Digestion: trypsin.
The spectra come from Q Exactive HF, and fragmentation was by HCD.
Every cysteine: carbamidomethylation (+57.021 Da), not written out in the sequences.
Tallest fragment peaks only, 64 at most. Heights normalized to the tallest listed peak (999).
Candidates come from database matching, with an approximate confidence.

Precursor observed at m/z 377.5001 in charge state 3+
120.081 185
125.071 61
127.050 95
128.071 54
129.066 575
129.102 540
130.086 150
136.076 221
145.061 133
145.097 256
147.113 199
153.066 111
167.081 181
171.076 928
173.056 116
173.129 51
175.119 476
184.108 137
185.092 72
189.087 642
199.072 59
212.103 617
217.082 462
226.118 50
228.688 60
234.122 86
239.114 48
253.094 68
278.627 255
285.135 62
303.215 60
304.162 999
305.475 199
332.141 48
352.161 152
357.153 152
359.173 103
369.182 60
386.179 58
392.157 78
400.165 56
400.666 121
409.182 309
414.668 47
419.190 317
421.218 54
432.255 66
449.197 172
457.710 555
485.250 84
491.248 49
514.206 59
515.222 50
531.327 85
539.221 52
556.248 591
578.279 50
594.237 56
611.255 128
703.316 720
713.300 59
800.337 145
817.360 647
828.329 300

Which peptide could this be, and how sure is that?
{"TDPNFHDER": 0.99}

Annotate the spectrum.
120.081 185 immonium F
125.071 61 unknown
127.050 95 unknown
128.071 54 unknown
129.066 575 unknown
129.102 540 unknown
130.086 150 unknown
136.076 221 unknown
145.061 133 unknown
145.097 256 unknown
147.113 199 unknown
153.066 111 unknown
167.081 181 unknown
171.076 928 unknown
173.056 116 unknown
173.129 51 unknown
175.119 476 y1+
184.108 137 int(PN-CO)
185.092 72 unknown
189.087 642 a2+
199.072 59 b2-H2O+
212.103 617 int(PN)
217.082 462 b2+
226.118 50 unknown
228.688 60 unknown
234.122 86 unknown
239.114 48 unknown
253.094 68 int(HD)
278.627 255 y4++
285.135 62 int(FH)
303.215 60 unknown
304.162 999 y2+
305.475 199 y7+++
332.141 48 unknown
352.161 152 y5++
357.153 152 unknown
359.173 103 int(PNF)
369.182 60 unknown
386.179 58 unknown
392.157 78 unknown
400.165 56 unknown
400.666 121 y6-NH3++
409.182 309 y6++
414.668 47 unknown
419.190 317 y3+
421.218 54 unknown
432.255 66 unknown
449.197 172 y7-NH3++
457.710 555 y7++
485.250 84 unknown
491.248 49 unknown
514.206 59 int(NFHD)
515.222 50 y8++
531.327 85 unknown
539.221 52 y4-NH3+
556.248 591 y4+
578.279 50 unknown
594.237 56 unknown
611.255 128 int(PNFHD)
703.316 720 y5+
713.300 59 unknown
800.337 145 y6-NH3+
817.360 647 y6+
828.329 300 unknown